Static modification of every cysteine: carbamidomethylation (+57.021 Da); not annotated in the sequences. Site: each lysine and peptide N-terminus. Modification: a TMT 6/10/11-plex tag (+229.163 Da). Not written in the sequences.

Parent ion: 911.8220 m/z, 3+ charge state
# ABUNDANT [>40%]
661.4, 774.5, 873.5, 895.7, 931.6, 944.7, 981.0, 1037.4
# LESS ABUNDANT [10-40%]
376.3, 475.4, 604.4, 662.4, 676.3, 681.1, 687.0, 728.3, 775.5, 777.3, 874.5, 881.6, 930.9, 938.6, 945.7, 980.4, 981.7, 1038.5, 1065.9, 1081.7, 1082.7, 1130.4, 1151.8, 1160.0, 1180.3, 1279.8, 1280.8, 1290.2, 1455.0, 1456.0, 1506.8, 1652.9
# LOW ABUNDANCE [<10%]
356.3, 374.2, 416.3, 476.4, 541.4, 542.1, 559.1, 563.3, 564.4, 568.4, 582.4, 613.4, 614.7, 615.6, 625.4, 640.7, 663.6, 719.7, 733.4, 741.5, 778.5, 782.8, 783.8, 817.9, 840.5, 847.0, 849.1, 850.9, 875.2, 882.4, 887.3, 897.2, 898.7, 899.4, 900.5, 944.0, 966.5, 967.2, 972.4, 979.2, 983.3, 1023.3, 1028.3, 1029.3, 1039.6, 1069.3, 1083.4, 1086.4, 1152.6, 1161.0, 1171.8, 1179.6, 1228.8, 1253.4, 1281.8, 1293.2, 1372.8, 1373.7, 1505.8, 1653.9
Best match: WFLTCVN[Deamidated]QPEFHAVLGEVK - moderate; or WFLTCVNQ[Deamidated]PEFHAVLGEVK - very low
The doubt is over which residue is modified.
Species: Paratrimastix pyriformis
Annotated peaks, taking the likeliest candidate: 376.3 (y1); 416.3 (b1); 475.4 (y2); 476.4 (y2 isotope); 541.4 (y8(2+)); 563.3 (b2); 564.4 (b2 isotope); 604.4 (y3); 661.4 (y4); 662.4 (y4 isotope); 687.0 (y16(3+)); 728.3 (y11(2+)); 774.5 (y5); 775.5 (y5 isotope); 817.9 (b11-18(2+)); 840.5 (y13-18(2+)); 873.5 (y6); 874.5 (y6 isotope); 895.7 (b12(2+)); 930.9 (b13(2+)); 944.7 (y7); 945.7 (y7 isotope); 979.2 (y15(2+)); 980.4 (b14(2+)); 1037.4 (b15(2+)); 1065.9 (b16(2+)); 1081.7 (y8); 1082.7 (y8 isotope); 1130.4 (b17(2+)); 1160.0 (y18(2+)); 1179.6 (b18(2+)); 1228.8 (y9); 1279.8 (b8); 1280.8 (b8 isotope); 1505.8 (b10); 1652.9 (b11); 1653.9 (b11 isotope)

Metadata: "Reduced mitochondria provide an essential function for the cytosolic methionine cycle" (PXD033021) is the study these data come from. The sample analysed here came from Paratrimastix pyriformis. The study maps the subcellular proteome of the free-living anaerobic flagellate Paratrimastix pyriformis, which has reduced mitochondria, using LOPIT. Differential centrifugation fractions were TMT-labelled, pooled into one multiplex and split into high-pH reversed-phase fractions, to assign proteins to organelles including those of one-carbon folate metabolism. Recorded for this sample: material: cells; tmt channels: differential centrifugation subcellular fractions (LOPIT). Protein digestion was performed with trypsin. Acquired on Orbitrap Fusion with CID. The fragment scans are low resolution (about ±0.5 m/z).